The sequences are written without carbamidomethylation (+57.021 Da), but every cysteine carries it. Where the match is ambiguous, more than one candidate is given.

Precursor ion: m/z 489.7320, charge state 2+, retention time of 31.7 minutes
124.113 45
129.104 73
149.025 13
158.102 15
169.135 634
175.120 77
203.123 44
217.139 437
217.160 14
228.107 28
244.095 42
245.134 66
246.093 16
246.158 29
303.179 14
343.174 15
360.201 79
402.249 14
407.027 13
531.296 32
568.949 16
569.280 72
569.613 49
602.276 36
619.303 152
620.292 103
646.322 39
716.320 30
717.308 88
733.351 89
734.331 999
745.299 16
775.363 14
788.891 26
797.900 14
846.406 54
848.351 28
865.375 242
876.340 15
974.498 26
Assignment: LMN(+0.98)QMNAR
Confidence: very likely
Other candidates: LMNQ(+0.98)MNAR, long shot
Mods: deamidation on N3
Precursor mass error: +7.3 ppm
Backbone bonds with an ion: 6 of 7
Source protein: Hydroxysteroid dehydrogenase-like protein 2 (HSDL2, Q6YN16)
Residues: 410-417
Species: Homo sapiens
Observed mass: 977.449 Da
Residues the ladder does not order: Q4-M5
Peak identities for the first candidate:
- 734.331: y6
- 217.139: a2
- 865.375: y7
- 619.303: y5
- 717.308: y6-NH3
- 360.201: y3
- 175.120: y1
- 245.134: b2
- 244.095: internal N(+0.98)Q
- 602.276: y5-NH3
- 246.158: y2
- 848.351: y7-NH3
- 246.093: internal MN
- 343.174: y3-NH3

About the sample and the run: In terms of species, the sample is from Homo sapiens. The protease used was trypsin. Ions fragmented via HCD.